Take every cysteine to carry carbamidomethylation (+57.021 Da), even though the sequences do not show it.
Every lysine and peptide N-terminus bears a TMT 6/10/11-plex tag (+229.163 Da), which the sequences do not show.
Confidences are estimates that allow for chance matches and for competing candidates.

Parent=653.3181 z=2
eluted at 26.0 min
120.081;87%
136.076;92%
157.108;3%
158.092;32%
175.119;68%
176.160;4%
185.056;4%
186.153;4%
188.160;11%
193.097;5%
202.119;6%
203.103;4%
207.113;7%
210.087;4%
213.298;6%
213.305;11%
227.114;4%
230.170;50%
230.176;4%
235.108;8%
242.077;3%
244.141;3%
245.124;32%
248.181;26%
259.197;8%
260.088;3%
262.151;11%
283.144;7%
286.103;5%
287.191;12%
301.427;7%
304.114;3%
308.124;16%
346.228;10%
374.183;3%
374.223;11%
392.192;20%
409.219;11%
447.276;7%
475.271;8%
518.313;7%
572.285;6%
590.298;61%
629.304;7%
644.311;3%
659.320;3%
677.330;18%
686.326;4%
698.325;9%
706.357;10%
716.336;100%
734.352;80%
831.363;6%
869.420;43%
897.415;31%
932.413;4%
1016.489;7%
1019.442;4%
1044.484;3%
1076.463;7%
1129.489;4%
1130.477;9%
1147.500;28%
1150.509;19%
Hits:
1) GSTDSGYFSR - confident, 99%
PTMs: only the fixed ones
Calculated mass: 1304.6200 Da
Matched intensity: 83%
Cleavages seen: 9 of 9
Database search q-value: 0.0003
Order not fixed by the main ion series: none
Peak assignments:
y(1)+ 175.119
y(2)+ 262.151
y(3)+ 409.219
y(4)+ 572.285
y(5)+ 629.304
y(6)+ 716.336
y(7)+ 831.363
y(8)+ 932.413
y(9)+ 1019.442
b(1)+ 287.191
b(2)+ 374.223
b(3)+ 475.271
b(4)+ 590.298
b(5)+ 677.330
b(6)+ 734.352
b(7)+ 897.415
b(8)+ 1044.484
y(1)-H2O+ 157.108
y(1)-NH3+ 158.092
y(2)-H2O+ 244.141
y(2)-NH3+ 245.124
y(3)-NH3+ 392.192
y(6)-H2O+ 698.325
b(5)-H2O+ 659.320
a(1)+ 259.197
a(2)+ 346.228
a(3)+ 447.276
a(6)+ 706.357
a(7)+ 869.420
a(8)+ 1016.489
parent-H2O++ 644.311
int(FS-CO) 207.113
int(FS) 235.108
int(DSG-H2O) 242.077
int(DSG) 260.088
int(STD-H2O) 286.103
int(STD) 304.114
int(SGY) 308.124
immonium F 120.081
immonium Y 136.076
whole tag 230.170

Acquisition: The sample is from Mus musculus. Experimental condition: run type: fraction series; material: hippocampus; time: 12 months of age; extract: RIPA-insoluble fraction (8 M urea, 2% SDS); tmt mix: wild type and N40K transgenic; fraction: 32. The proteins had been digested by trypsin. The instrument was Q Exactive HF, and the fragmentation method was HCD.